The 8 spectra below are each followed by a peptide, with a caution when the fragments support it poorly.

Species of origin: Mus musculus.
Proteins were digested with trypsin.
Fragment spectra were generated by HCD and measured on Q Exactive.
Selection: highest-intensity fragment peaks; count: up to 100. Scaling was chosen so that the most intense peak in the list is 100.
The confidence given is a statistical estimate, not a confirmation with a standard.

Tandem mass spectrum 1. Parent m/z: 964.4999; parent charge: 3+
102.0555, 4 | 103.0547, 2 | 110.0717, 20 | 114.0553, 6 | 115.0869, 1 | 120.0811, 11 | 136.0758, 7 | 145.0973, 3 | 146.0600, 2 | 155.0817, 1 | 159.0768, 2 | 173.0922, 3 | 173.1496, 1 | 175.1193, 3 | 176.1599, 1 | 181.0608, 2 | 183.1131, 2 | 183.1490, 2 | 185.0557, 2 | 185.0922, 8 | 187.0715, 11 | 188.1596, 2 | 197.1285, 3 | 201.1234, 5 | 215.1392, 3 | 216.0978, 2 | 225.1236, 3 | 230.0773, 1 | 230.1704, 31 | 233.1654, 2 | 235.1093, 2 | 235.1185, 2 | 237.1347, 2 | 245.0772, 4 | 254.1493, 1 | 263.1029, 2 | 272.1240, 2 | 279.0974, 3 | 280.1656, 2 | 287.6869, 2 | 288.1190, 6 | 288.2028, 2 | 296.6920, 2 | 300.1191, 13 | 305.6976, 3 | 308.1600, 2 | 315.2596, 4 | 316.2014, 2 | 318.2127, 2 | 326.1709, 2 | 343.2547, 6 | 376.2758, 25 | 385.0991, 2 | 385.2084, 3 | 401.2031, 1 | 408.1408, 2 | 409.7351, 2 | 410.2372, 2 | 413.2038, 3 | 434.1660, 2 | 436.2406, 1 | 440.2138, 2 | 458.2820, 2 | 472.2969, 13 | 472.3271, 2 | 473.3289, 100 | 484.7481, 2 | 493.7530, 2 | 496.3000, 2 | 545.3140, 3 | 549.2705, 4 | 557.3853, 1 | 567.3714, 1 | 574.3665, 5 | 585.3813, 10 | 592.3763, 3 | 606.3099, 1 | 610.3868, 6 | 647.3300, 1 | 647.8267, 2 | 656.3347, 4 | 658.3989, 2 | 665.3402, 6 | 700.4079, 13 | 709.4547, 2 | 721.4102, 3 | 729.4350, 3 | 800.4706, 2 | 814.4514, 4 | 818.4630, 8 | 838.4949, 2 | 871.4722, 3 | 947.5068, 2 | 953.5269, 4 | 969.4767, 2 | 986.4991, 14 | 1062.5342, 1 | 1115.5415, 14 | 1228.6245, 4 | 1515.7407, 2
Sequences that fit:
#1 (tmt)-IEIDNGDELTADFLYDEVHPK(tmt) [very strong]
Fragment ions:
102.0555,immonium E
110.0717,immonium H
120.0811,immonium F
136.0758,immonium Y
145.0973,TA-CO internal
155.0817,TA-H2O internal
159.0768,AD-CO internal
173.0922,TA internal
187.0715,AD internal
197.1285,LT-H2O internal
215.1392,LT internal
230.0773,DN internal
230.1704,whole tag
235.1093,DF-CO internal
235.1185,HP internal
237.1347,VH internal
245.0772,DE internal
263.1029,DF internal
279.0974,YD internal
288.1190,TAD internal
305.6976,y3²⁺
315.2596,a1
343.2547,b1
376.2758,y1
401.2031,LTAD internal
408.1408,YDE internal
472.2969,b2
473.3289,y2
557.3853,a3
567.3714,b3-H2O
585.3813,b3
592.3763,y3-H2O
610.3868,y3
700.4079,b4
709.4547,y4
814.4514,b5
838.4949,y5
871.4722,b6
953.5269,y6
969.4767,b7-NH3
986.4991,b7
1115.5415,b8
1228.6245,b9
1515.7407,b12

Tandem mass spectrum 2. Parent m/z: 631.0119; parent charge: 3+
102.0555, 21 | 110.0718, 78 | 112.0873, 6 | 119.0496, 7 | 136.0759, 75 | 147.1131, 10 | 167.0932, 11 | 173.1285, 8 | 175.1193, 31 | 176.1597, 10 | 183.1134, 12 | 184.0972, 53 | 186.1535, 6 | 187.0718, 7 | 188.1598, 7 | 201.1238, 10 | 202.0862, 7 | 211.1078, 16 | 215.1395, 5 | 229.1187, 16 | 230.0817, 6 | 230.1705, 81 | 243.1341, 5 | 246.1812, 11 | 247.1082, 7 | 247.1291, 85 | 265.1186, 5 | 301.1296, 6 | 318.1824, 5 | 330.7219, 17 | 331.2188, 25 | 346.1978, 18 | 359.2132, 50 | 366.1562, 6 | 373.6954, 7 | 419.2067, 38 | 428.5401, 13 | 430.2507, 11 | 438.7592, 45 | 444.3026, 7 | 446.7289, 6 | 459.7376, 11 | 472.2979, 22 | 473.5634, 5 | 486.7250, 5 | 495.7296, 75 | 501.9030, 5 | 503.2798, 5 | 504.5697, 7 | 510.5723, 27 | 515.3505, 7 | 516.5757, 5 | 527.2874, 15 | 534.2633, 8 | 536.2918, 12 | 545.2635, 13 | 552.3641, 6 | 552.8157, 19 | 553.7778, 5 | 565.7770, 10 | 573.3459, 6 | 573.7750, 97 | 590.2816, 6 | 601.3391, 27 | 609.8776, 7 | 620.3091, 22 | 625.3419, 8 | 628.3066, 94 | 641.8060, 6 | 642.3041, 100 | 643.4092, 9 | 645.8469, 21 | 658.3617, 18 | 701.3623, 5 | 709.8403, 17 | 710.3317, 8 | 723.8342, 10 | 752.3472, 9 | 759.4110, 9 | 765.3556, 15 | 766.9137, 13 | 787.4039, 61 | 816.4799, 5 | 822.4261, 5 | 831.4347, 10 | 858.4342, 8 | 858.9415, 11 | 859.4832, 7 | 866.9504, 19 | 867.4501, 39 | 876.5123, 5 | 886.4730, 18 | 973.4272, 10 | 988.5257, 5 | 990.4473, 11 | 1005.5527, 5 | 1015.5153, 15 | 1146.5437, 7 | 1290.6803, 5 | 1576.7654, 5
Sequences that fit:
#1 (tmt)-ELEGEVESEQK(tmt)R [very strong]
Fragment ions:
102.0555,immonium E
112.0873,immonium R-NH3
175.1193,y1
230.1705,whole tag
330.7219,y3²⁺
331.2188,a1
359.2132,b1
430.2507,y5-NH3²⁺
438.7592,y5²⁺
444.3026,a2
472.2979,b2
503.2798,y6²⁺
515.3505,y2-NH3
552.8157,y7²⁺
573.3459,a3
601.3391,b3
625.3419,prec-NH3³⁺
643.4092,y3-NH3
645.8469,y9²⁺
658.3617,b4
701.3623,y10-H2O²⁺
759.4110,a5
766.9137,y11²⁺
787.4039,b5
859.4832,y5-NH3
876.5123,y5
886.4730,b6
988.5257,y6-NH3
1005.5527,y6
1015.5153,b7
1290.6803,y9

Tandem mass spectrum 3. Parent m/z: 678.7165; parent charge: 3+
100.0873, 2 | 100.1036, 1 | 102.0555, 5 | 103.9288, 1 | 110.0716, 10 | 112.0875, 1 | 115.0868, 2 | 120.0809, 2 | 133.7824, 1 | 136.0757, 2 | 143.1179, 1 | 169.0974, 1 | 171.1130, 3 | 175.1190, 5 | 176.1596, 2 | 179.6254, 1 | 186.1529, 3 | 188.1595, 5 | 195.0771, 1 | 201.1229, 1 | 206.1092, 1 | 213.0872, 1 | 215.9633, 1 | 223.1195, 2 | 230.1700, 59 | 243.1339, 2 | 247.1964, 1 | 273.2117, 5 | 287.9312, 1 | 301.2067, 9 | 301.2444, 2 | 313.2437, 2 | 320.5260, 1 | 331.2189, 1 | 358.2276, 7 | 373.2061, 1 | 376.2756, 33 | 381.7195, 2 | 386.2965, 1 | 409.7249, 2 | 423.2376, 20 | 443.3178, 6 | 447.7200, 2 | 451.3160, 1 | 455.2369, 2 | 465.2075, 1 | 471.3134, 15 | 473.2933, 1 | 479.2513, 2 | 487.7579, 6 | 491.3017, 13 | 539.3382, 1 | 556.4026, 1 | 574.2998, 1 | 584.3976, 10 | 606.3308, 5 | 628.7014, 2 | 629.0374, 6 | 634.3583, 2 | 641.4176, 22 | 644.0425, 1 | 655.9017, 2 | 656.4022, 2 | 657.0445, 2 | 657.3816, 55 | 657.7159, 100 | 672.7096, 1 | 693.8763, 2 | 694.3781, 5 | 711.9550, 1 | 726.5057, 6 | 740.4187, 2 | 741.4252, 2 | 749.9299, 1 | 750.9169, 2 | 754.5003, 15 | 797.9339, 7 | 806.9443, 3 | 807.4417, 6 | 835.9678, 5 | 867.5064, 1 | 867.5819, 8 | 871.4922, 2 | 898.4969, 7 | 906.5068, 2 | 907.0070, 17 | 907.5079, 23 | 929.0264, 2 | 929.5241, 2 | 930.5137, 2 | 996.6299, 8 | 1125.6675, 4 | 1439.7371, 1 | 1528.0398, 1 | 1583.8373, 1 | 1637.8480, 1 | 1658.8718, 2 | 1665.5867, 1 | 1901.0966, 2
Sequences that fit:
#1 (tmt)-AGLLGLLEEM(ox)RDDK(tmt) [very strong]
Fragment ions:
102.0555,immonium E
112.0875,immonium R-NH3
230.1700,whole tag
273.2117,a1
301.2067,b1
358.2276,b2
373.2061,y4-NH3²⁺
376.2756,y1
381.7195,y4²⁺
423.2376,y5-CH4SO²⁺
443.3178,a3
455.2369,y5²⁺
471.3134,b3
473.2933,y2-H2O
491.3017,y2
556.4026,a4
584.3976,b4
606.3308,y3
641.4176,b5
657.3816,prec-CH4SO³⁺
657.7159,prec-CH4SO³⁺ 13C
672.7096,prec-H2O³⁺
726.5057,a6
754.5003,b6
867.5819,b7
996.6299,b8
1125.6675,b9
1658.8718,b13

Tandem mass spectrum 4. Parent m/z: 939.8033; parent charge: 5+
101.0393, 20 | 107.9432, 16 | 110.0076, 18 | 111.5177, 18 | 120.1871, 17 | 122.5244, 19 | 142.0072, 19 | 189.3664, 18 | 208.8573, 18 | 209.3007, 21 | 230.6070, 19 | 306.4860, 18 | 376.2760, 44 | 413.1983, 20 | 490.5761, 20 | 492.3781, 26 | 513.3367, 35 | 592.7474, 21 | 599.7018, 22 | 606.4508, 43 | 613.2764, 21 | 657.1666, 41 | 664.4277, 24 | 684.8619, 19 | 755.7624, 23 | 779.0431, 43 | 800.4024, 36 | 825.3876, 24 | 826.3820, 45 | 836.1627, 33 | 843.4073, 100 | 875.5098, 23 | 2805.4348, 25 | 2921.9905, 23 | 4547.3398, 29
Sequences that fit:
#1 (tmt)-DLHDDDEDEEM(ox)AETADGDSM(ox)NVEESSQGSTTSDHLQHK(tmt) [weak]
Fragment ions:
376.2760,y1
413.1983,b5²⁺
513.3367,y2
592.7474,b8²⁺
825.3876,b5

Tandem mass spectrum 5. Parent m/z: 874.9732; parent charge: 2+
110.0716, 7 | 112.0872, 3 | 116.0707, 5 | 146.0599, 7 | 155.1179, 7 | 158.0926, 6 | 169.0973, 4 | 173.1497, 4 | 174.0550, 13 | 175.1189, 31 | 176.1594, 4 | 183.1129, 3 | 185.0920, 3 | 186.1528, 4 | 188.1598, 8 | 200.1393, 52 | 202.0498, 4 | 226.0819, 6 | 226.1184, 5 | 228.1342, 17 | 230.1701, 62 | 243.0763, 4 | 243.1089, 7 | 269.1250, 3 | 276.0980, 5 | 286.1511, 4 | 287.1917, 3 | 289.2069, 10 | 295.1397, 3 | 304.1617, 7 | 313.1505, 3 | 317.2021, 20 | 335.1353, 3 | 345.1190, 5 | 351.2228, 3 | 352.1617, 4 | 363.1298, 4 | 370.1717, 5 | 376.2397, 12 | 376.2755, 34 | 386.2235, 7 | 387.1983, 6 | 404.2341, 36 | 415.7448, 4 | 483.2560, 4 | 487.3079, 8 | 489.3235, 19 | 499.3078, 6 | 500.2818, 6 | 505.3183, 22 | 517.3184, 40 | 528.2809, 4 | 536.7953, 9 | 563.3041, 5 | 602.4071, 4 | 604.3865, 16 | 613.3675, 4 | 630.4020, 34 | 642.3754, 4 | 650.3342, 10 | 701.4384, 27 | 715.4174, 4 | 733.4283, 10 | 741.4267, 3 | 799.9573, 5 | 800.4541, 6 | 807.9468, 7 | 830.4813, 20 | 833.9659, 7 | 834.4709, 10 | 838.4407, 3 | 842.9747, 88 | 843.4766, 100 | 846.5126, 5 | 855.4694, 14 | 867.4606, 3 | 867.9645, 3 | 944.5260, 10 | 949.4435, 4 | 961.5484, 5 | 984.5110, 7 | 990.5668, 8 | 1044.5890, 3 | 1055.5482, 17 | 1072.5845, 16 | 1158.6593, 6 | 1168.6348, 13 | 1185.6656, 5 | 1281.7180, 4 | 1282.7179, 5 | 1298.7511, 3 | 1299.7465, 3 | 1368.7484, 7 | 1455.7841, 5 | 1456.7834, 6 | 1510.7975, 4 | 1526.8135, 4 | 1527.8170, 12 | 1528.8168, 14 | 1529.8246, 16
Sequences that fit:
#1 (tmt)-SSLLAENQILM(ox)ER [very strong]
Fragment ions:
112.0872,immonium R-NH3
158.0926,y1-NH3
175.1189,y1
230.1701,whole tag
286.1511,y2-H2O
289.2069,a1
304.1617,y2
317.2021,b1
376.2397,a2
386.2235,b2-H2O
387.1983,y3-CH4SO
404.2341,b2
489.3235,a3
499.3078,b3-H2O
500.2818,y4-CH4SO
517.3184,b3
602.4071,a4
613.3675,y5-CH4SO
630.4020,b4
701.4384,b5
741.4267,y6-CH4SO
830.4813,b6
842.9747,prec-CH4SO²⁺
843.4766,prec-CH4SO²⁺ 13C
855.4694,y7-CH4SO
944.5260,b7
984.5110,y8-CH4SO
1044.5890,a8
1055.5482,b8-NH3
1072.5845,b8
1168.6348,b9-NH3
1185.6656,b9
1281.7180,b10-NH3
1282.7179,b10-NH3 13C
1298.7511,b10
1299.7465,b10 13C
1368.7484,y12-CH4SO

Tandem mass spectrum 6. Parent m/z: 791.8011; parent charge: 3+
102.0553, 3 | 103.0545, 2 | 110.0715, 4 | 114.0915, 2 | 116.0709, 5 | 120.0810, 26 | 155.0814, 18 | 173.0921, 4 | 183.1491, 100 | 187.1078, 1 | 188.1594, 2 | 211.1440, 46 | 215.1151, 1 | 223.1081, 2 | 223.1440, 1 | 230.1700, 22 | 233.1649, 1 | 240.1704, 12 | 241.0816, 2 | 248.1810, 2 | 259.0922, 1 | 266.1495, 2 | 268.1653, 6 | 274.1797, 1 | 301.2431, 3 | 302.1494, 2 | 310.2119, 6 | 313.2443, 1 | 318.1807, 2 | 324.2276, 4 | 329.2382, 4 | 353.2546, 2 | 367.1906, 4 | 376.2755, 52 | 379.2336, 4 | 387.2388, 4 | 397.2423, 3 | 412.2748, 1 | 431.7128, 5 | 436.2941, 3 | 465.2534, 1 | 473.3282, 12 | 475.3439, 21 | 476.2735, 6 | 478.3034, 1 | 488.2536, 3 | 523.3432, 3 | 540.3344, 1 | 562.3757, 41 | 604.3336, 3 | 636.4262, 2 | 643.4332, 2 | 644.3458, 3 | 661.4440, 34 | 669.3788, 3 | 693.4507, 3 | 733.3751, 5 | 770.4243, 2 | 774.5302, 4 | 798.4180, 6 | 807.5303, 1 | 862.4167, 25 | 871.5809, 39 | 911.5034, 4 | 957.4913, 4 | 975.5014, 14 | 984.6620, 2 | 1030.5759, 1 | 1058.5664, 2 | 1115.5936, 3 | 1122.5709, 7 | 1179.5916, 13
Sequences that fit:
#1 (tmt)-VM(ox)QEEIFGPILPIVSVK(tmt) [very strong]
Fragment ions:
102.0553,immonium E
120.0810,immonium F
155.0814,GP internal
183.1491,PI-CO internal
187.1078,VS internal
211.1440,PI internal
230.1700,whole tag
241.0816,EE-H2O internal
259.0922,EE internal
268.1653,GPI internal
301.2431,a1
302.1494,FGP internal
310.2119,PIV internal
318.1807,IFG internal
324.2276,PIL internal
329.2382,b1
376.2755,y1
397.2423,PIVS internal
412.2748,b2-CH4SO
436.2941,y6²⁺
475.3439,y2
476.2735,b2
540.3344,b3-CH4SO
562.3757,y3
604.3336,b3
643.4332,y4-H2O
661.4440,y4
669.3788,b4-CH4SO
733.3751,b4
774.5302,y5
798.4180,b5-CH4SO
862.4167,b5
871.5809,y6
911.5034,b6-CH4SO
957.4913,b6-H2O
975.5014,b6
984.6620,y7
1058.5664,b7-CH4SO
1115.5936,b8-CH4SO
1122.5709,b7
1179.5916,b8

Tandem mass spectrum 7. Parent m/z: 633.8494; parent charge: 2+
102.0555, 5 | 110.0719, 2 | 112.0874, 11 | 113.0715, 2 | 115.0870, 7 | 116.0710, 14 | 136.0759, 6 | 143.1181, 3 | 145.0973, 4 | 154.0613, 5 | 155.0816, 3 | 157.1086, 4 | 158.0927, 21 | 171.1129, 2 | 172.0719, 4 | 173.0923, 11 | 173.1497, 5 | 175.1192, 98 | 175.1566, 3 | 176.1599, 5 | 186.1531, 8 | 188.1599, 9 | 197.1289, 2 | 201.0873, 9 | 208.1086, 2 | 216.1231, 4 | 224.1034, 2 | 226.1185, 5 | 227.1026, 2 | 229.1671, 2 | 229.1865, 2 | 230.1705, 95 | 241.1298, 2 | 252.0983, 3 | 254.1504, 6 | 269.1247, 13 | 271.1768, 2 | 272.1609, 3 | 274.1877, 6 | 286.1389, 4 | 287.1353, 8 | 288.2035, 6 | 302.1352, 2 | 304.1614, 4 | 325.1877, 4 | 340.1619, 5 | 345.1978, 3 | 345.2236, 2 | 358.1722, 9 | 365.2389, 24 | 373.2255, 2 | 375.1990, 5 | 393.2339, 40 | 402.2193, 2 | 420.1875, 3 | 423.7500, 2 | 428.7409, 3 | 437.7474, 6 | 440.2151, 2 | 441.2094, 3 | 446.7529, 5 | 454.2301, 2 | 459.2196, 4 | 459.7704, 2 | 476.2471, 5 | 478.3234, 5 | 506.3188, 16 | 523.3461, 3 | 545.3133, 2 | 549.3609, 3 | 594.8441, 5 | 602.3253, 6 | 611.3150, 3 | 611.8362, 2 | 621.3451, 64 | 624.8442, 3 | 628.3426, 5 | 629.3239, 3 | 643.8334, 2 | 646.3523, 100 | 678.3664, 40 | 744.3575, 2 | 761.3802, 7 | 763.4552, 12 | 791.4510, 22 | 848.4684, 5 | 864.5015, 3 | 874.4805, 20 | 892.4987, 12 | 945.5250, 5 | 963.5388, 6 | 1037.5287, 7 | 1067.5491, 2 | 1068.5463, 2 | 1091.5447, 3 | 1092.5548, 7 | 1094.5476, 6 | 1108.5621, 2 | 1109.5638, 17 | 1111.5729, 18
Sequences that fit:
#1 (tmt)-YLDGLTAER [very strong]
Fragment ions:
102.0555,immonium E
112.0874,immonium R-NH3
136.0759,immonium Y
143.1181,GL-CO internal
145.0973,TA-CO internal
155.0816,TA-H2O internal
157.1086,y1-H2O
158.0927,y1-NH3
171.1129,GL internal
173.0923,TA internal
175.1192,y1
201.0873,AE internal
230.1705,whole tag
254.1504,GLT-H2O internal
272.1609,GLT internal
286.1389,LDG internal
287.1353,y2-NH3
302.1352,TAE internal
304.1614,y2
358.1722,y3-NH3
365.2389,a1
375.1990,y3
393.2339,b1
459.2196,y4-NH3
476.2471,y4
478.3234,a2
506.3188,b2
621.3451,b3
624.8442,prec-H2O²⁺
628.3426,y6-H2O
629.3239,y6-NH3
646.3523,y6
678.3664,b4
744.3575,y7-NH3
761.3802,y7
763.4552,a5
791.4510,b5
864.5015,a6
874.4805,b6-H2O
892.4987,b6
945.5250,b7-H2O
963.5388,b7

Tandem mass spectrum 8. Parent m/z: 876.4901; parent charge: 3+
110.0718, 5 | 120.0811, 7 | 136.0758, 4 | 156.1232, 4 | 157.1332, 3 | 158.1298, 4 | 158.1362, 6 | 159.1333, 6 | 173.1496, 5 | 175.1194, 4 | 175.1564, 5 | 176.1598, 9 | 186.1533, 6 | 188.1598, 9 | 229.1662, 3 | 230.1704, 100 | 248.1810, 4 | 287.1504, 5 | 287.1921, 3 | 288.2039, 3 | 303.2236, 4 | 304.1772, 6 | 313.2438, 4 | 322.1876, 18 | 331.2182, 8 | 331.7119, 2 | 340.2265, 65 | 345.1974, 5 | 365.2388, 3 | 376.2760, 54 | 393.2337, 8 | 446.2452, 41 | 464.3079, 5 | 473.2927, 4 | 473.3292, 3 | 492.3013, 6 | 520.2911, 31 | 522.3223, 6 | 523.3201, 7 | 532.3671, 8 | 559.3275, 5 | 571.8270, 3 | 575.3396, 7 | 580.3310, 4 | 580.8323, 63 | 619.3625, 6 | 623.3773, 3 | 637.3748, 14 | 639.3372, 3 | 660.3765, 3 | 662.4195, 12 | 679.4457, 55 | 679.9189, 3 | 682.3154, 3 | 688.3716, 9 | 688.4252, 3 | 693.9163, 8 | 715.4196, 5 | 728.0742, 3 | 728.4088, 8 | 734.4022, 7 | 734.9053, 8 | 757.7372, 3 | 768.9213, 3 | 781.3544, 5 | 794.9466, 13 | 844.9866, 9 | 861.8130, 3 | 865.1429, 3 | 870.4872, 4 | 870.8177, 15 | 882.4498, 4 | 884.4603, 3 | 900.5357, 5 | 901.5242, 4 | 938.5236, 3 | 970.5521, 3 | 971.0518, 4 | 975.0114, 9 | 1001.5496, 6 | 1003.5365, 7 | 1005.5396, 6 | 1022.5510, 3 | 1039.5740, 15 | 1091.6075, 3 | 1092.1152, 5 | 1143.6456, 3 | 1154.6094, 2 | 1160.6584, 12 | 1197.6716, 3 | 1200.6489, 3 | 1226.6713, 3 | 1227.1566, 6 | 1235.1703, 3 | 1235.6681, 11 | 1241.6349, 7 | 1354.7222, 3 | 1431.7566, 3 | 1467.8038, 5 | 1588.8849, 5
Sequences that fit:
#1 (tmt)-TDLEK(tmt)DIISDTSGDFRK(tmt) [very strong]
Fragment ions:
120.0811,immonium F
230.1704,whole tag
303.2236,a1
304.1772,FR internal
331.2182,b1
331.7119,y3-NH3²⁺
340.2265,y3²⁺
376.2760,y1
446.2452,b2
473.2927,K(tmt)D internal
520.2911,y7²⁺
523.3201,b5²⁺
559.3275,b3
571.8270,b6-H2O²⁺
580.8323,b6²⁺
637.3748,b7²⁺
660.3765,a4
662.4195,y3-NH3
679.4457,y3
688.3716,b4
693.9163,b8²⁺
715.4196,DLEK(tmt) internal
728.0742,y15³⁺
728.4088,y15³⁺ 13C
734.4022,y11²⁺
734.9053,y11²⁺ 13C
794.9466,b10²⁺
870.4872,prec-H2O³⁺
870.8177,prec-NH3³⁺
938.5236,y6
970.5521,y13²⁺
971.0518,y13²⁺ 13C
975.0114,b14²⁺
1022.5510,y7-NH3
1039.5740,y7
1091.6075,y15²⁺
1092.1152,y15²⁺ 13C
1154.6094,y8
1160.6584,b6
1241.6349,y9
1354.7222,y10
1467.8038,y11
1588.8849,b10